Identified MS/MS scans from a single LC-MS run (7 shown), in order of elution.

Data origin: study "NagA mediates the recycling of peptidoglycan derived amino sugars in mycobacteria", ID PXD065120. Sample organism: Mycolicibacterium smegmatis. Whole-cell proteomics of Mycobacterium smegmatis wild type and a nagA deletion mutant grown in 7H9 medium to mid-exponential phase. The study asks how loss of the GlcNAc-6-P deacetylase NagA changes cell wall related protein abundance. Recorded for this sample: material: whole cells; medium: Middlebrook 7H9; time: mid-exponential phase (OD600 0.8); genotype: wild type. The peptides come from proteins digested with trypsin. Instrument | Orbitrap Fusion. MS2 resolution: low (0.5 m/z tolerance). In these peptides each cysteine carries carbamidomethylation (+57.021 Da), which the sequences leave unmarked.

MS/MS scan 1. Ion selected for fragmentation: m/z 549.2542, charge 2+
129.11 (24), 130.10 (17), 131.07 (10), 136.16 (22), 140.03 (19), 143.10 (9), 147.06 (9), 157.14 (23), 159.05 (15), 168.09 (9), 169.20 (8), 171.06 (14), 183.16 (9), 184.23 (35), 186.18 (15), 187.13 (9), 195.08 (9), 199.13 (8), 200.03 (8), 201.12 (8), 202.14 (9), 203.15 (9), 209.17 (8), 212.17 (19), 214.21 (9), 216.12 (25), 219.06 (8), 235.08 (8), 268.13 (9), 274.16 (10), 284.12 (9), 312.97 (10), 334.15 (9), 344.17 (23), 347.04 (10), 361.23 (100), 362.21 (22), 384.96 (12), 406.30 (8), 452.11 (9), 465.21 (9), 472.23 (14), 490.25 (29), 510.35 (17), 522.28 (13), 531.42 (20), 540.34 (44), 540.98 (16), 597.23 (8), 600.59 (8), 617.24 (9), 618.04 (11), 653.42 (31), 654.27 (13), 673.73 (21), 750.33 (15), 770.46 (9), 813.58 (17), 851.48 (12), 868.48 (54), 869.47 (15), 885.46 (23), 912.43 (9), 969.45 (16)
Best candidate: QTTNYEWR
Reliability: high, 99%
Other candidates: none close
Fragment matches: immonium Y = 136.16, y1-H2O+ = 157.14, immonium W = 159.05, a2+ = 202.14, b2-H2O+ = 212.17, y2-NH3+ = 344.17, y2+ = 361.23, y2+ isotope = 362.21, y3-H2O+ = 472.23, y3+ = 490.25, precursor-H2O++ = 540.34, y4+ = 653.42, y4+ isotope = 654.27, y5-NH3+ = 750.33, y6+ = 868.48, y6+ isotope = 869.47, y7+ = 969.45

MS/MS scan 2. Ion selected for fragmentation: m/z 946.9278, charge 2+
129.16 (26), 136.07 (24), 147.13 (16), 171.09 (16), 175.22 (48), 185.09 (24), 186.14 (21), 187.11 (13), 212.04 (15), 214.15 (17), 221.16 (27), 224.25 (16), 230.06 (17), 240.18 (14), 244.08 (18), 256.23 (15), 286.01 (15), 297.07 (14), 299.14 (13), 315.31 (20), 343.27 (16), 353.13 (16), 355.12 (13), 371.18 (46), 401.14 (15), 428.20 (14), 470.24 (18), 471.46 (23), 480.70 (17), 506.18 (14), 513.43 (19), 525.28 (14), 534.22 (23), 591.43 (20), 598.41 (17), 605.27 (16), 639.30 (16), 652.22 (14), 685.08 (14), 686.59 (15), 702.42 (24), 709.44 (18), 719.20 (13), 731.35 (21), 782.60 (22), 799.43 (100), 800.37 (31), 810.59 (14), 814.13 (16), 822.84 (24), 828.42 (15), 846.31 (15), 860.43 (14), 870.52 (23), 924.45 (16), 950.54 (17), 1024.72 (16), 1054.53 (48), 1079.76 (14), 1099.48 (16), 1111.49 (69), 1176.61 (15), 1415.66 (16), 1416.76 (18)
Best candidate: TFPGSEYGPSAPPPSMDR
Reliability: fairly high, 90%
Other candidates: none close
Fragment matches: immonium Y = 136.07, y1+ = 175.22, a2+ = 221.16, a6+ = 591.43, y5+ = 605.27, y6+ = 702.42, y7+ = 799.43, y7+ isotope = 800.37, y8+ = 870.52, y10+ = 1054.53, y11+ = 1111.49

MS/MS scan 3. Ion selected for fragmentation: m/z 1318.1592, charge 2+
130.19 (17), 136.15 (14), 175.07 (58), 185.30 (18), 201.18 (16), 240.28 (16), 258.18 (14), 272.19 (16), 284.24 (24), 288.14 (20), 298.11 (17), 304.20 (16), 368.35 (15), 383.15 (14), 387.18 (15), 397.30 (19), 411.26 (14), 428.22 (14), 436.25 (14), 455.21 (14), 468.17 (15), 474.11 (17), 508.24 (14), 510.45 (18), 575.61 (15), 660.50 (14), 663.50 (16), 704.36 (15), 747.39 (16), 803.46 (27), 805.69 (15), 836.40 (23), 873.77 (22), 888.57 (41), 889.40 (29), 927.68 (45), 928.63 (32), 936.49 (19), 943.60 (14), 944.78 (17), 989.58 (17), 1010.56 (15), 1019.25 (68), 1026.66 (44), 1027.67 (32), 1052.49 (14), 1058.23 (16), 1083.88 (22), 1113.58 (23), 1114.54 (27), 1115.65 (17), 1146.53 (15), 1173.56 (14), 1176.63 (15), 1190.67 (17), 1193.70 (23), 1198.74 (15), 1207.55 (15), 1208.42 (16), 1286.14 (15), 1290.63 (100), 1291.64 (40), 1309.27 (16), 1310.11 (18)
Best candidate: VLAADEPLSLQAHPSAAQAQEGFER
Reliability: fairly high, 90%
Other candidates: none close
Fragment matches: y1+ = 175.07, a2+ = 185.30, b3+ = 284.24, y2+ = 304.20, y4+ = 508.24, y6-H2O+ = 747.39, y7+ = 836.40, y19++ = 1019.25, y22++ or y11-NH3+ = 1176.63, b12-H2O+ = 1190.67, y11+ = 1193.70, y12+ = 1290.63, y12+ isotope = 1291.64, precursor-H2O++ = 1309.27

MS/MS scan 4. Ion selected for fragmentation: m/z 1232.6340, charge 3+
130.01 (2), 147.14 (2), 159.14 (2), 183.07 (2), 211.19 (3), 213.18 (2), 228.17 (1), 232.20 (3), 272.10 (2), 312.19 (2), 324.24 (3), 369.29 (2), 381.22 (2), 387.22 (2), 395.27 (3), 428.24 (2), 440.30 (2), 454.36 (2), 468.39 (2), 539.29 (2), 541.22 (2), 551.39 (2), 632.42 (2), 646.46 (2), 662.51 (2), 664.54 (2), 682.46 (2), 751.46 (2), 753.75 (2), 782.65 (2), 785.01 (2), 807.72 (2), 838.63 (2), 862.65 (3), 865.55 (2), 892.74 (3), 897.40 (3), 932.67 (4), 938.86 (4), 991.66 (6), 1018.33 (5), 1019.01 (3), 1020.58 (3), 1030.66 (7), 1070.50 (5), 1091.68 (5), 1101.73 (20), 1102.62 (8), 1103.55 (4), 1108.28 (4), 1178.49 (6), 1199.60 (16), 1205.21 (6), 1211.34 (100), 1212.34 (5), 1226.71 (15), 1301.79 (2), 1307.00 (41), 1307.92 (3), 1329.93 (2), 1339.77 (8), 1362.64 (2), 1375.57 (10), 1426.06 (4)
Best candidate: ATVDVAGHTVIEKDANSSLVSNWTVAPAGTGSSVNLK
Reliability: fairly high, 90%
Other candidates: none close
Fragment matches: y6++ = 324.24, b5-H2O+ = 468.39, y12++ = 551.39, y9+ = 862.65, y11+ = 1030.66, y12+ = 1101.73, y12+ isotope = 1102.62, precursor-H2O+++ = 1226.71

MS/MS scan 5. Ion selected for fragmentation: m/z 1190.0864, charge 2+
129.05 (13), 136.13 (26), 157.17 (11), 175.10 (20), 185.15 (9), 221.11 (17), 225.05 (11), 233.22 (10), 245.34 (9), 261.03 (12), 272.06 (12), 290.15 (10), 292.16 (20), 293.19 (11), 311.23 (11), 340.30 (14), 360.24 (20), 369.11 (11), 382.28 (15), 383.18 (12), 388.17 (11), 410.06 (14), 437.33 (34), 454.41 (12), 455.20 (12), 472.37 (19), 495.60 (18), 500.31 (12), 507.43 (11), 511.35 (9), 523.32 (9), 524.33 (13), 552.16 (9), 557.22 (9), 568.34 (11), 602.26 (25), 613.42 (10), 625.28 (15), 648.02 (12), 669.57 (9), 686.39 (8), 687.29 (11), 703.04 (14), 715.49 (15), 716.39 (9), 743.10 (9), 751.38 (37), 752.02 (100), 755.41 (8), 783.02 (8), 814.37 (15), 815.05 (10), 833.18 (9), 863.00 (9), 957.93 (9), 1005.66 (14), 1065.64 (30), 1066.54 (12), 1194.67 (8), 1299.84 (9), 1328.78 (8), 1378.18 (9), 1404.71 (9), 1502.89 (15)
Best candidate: GYAYFLYPPNKPLTETAYDR
Reliability: high, 99%
Other candidates: none close
Fragment matches: immonium Y = 136.13, y1-H2O+ = 157.17, y1+ = 175.10, b2+ = 221.11, y2+ = 290.15, b3+ = 292.16, b4-H2O+ = 437.33, b4+ = 455.20, y4+ = 524.33, b5+ = 602.26, y5+ = 625.28, a6+ = 687.29, y12++ = 703.04, b6+ = 715.49, y13++ = 751.38, y14++ = 833.18, y9+ = 1065.64, y9+ isotope = 1066.54, y12+ = 1404.71

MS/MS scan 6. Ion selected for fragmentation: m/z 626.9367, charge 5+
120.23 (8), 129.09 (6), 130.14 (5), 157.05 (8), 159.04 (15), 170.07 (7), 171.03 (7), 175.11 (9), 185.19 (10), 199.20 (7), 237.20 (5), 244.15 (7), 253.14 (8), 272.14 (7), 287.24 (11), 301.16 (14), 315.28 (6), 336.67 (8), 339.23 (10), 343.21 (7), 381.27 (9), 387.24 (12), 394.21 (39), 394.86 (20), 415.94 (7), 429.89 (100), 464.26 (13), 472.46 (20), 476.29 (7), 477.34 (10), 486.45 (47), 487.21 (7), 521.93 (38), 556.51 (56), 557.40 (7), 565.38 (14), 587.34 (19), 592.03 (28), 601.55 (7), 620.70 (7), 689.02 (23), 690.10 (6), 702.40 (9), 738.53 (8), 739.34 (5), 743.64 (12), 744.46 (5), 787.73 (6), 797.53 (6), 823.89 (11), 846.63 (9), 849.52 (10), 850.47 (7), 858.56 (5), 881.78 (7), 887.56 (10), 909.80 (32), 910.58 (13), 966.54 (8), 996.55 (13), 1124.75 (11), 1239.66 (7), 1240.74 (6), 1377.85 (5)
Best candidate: RVHAHADAIASALGDAVVHDKFFDTVLVR
Reliability: high, 99%
Other candidates: none close
Fragment matches: immonium F = 120.23, a1+ = 129.09, y1-H2O+ = 157.05, y1+ = 175.11, b5++ = 301.16, b6++ = 336.67, y3+ = 387.24, b7++ = 394.21, b8++ = 429.89, b4+ = 464.26, y4+ or b9++ = 486.45, b10++ = 521.93, b11-H2O++ = 556.51, b11++ = 565.38, y5+ = 587.34, y11++ = 689.02, y6+ = 702.40, y12++ = 738.53, b15++ = 743.64, y14++ = 823.89, y7+ = 849.52, y7+ isotope = 850.47, b8+ = 858.56, y16++ = 909.80, y8+ = 996.55, y9+ = 1124.75, y10+ = 1239.66, y10+ isotope = 1240.74

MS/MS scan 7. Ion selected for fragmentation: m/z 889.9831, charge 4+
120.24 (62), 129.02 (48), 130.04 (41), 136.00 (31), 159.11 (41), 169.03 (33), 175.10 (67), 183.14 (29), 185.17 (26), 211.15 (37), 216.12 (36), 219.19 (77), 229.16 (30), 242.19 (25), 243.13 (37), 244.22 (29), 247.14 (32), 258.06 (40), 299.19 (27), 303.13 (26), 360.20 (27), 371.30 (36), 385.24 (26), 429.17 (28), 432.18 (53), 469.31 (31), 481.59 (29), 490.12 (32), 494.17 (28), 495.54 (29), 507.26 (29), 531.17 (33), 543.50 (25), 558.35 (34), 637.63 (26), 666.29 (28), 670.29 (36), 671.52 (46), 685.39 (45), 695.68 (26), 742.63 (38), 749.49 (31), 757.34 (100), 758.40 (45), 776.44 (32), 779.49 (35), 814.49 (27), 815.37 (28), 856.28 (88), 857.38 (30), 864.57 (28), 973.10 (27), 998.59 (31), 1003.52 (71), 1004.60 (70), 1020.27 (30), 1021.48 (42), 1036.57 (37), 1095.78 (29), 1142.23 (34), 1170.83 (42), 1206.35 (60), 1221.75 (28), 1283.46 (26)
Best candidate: FVLTNHHIVLDGWSKPILLQEIFVSYFGQR
Reliability: fairly high, 90%
Other candidates: none close
Fragment matches: immonium Y = 136.00, immonium W = 159.11, y1+ = 175.10, a2+ = 219.19, b2-H2O+ = 229.16, b2+ = 247.14, y2+ = 303.13, y3+ or b3+ = 360.20, y7++ = 429.17, y4+ = 507.26, y5+ = 670.29, y6+ = 757.34, y6+ isotope = 758.40, b21+++ = 814.49, y7+ = 856.28, y7+ isotope = 857.38, y8+ = 1003.52, b18++ = 1036.57